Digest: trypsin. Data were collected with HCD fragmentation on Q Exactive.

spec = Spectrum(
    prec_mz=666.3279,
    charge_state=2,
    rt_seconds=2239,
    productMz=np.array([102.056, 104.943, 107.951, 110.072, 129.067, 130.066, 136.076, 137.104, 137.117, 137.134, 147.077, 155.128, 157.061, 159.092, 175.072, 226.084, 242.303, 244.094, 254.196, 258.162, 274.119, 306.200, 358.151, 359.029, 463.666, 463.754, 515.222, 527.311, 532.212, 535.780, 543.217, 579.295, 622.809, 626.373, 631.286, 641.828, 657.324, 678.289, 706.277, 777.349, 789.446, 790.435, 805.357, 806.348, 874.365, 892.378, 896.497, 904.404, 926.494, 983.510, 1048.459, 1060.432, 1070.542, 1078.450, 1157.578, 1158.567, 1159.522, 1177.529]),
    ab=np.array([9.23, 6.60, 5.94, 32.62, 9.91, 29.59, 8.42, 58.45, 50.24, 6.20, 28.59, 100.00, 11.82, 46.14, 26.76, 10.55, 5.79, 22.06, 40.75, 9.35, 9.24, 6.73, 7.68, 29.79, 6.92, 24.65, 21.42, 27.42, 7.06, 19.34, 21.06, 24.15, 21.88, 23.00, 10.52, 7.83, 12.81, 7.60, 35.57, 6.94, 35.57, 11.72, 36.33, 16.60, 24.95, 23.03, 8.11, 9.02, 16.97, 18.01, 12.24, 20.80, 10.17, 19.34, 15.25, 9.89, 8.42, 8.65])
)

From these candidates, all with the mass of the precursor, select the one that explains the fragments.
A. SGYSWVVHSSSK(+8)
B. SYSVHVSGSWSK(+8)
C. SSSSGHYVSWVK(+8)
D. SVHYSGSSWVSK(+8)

C, SSSSGHYVSWVK(+8).

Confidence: 0.99
Fragment assignments: 155.128: y1, 254.196: y2, 527.311: y4, 626.373: y5, 789.446: y6, 926.494: y7, 463.754: y7^2+, 983.510: y8, 1070.542: y9, 535.780: y9^2+, 1157.578: y10, 579.295: y10^2+, 622.809: y11^2+, 175.072: b2, 543.217: b6, 706.277: b7, 805.357: b8, 892.378: b9, 1078.450: b10, 1177.529: b11, 137.117: y1-H2O, 157.061: b2-H2O, 244.094: b3-H2O, 874.365: b9-H2O, 1060.432: b10-H2O, 1159.522: b11-H2O, 147.077: a2, 515.222: a6, 678.289: a7, 777.349: a8, 657.324: precursor-H2O^2+, 274.119: int SW, 358.151: int GHY, 110.072: immonium H, 136.076: immonium Y, 159.092: immonium W